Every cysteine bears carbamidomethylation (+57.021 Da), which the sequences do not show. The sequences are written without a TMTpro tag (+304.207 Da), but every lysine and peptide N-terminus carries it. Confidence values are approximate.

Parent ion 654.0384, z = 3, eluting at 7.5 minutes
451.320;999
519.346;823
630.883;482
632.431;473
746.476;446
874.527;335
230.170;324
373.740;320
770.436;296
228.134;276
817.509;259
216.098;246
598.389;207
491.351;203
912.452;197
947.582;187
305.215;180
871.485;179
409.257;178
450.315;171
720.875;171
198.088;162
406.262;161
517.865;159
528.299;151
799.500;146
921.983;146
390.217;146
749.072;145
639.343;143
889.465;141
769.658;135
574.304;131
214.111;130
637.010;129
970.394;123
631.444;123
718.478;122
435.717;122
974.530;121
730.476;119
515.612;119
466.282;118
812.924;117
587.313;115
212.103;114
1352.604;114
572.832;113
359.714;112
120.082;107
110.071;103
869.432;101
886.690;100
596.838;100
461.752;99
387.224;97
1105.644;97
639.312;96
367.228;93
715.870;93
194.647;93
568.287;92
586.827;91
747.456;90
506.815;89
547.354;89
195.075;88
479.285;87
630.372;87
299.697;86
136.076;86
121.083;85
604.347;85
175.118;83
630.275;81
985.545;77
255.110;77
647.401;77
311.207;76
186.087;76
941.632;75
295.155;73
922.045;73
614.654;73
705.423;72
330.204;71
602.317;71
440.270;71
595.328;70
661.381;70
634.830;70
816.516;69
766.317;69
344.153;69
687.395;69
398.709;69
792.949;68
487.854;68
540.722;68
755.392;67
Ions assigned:
y1 451.320
y2 598.389
y2++ 299.697
y4 770.436
y5 871.485
b1 406.262
b2 519.346
b3 632.431
b4 746.476
b5 817.509
b6 874.527
b5-H2O 799.500
a2 491.351
a4 718.478
int. NAGT 344.153
imm F 120.082
whole tag 305.215
Assignment: TILNAGTNTDGFK, 99%
Chemical formula: C74[13C]14H144N18[15N]4O27
Calculated monoisotopic mass: 1959.0922 Da
Error: +0.6 ppm
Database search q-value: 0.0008
Termini: one end was not made by the enzyme
Stretches of unproven order: T7-N8, D10-G11

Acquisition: organism=Homo sapiens. Recorded for this sample: run type: fraction series; material: spinal cord tissue; extract: high-pH reversed-phase peptide fraction; fraction: 06. Proteolysis: trypsin. Acquired on Orbitrap Astral with HCD.